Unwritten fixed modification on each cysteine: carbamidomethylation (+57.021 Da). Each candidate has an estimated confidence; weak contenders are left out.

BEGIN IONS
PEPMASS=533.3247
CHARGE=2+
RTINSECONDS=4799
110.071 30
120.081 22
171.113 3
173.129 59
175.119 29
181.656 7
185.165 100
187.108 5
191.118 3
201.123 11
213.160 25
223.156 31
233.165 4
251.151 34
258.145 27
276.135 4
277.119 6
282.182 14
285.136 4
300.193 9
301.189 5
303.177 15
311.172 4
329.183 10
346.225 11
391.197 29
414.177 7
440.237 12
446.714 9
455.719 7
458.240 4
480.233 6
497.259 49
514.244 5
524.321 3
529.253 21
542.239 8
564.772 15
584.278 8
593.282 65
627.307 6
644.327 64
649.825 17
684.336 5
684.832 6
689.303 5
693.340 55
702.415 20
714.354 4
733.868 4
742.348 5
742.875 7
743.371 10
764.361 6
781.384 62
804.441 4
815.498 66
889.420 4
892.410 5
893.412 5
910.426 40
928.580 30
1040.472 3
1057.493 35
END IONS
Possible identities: {"HLLSVLIDR": 0.98}
Elemental formula: C48H84N14O13 | Mass error: +0.6 ppm | Explained intensity: 21% | Protein match: Phosphate-specific transport system accessory protein PhoU homolog 1 (phoU1, P9WI97) | Residues: 163-171 | Organism: Mycobacterium tuberculosis | Order taken from the database: S4-D8
Matched peaks: 110.071: imm H, 175.119: y1, 223.156: a2, 251.151: b2, 346.225: b3-H2O, 524.321: prec-H2O 2+, 702.415: y6, 815.498: y7, 928.580: y8
Further peaks fit a co-eluting peptide: IVSIGAFEHFGHQR/3 at m/z 533.28, with 213.160: b2, 300.193: b3, 303.177: y2, 440.237: y3, 497.259: y4, 644.327: y5, 781.384: y6, 910.426: y7, 1057.493: y8

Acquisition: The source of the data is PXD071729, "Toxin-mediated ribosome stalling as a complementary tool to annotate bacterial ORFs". The sample material stems from Mycobacterium tuberculosis H37Rv. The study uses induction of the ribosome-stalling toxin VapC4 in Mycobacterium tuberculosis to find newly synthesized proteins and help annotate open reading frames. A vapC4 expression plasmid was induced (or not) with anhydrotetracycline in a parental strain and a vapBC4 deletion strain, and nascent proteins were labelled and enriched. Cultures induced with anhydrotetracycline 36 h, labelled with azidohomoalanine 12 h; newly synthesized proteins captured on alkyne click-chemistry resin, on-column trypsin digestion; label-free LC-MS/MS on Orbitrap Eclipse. The protein sample was treated with trypsin for digestion. Acquisition was done on Orbitrap Eclipse.